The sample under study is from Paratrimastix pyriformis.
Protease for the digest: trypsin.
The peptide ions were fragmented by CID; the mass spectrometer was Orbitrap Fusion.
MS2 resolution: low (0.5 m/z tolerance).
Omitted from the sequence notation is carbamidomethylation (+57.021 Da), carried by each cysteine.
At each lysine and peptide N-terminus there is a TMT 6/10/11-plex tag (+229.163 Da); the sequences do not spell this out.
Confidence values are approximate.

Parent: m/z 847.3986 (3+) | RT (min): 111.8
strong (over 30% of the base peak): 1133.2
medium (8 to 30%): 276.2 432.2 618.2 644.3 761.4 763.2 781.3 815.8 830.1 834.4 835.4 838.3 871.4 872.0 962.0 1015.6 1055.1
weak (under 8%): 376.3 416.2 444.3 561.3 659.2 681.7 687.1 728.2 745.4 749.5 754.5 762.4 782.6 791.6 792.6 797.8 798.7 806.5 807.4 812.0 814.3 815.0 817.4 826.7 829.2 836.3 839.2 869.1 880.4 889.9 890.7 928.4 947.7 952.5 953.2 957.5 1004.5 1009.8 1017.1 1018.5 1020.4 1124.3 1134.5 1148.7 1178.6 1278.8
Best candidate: TLTVTTTGDQDYSFYGERPC (99%)
Molecular formula: C107[13C]4H167N26[15N]O39S | Matched intensity: 52% | Bonds covered: 13 of 19 | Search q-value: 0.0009 | From protein: Tenascin (PAPYR_951, A0ABQ8UT77) | Protein's organism: Paratrimastix pyriformis | Neutral mass: 2539.174 Da
Peak assignments:
y2 276.2
a2 416.2
y3 432.2
b2 444.3
y4 561.3
y5 618.2
b4 644.3
b5 745.4
y6-H2O or b12^2 763.2
y6 781.3
b14-H2O^2 871.4
y7 928.4
b7 947.7
b15^2 962.0
b8 1004.5
y8 1015.6
b17^2 1055.1
b18^2 1133.2
y9 1178.6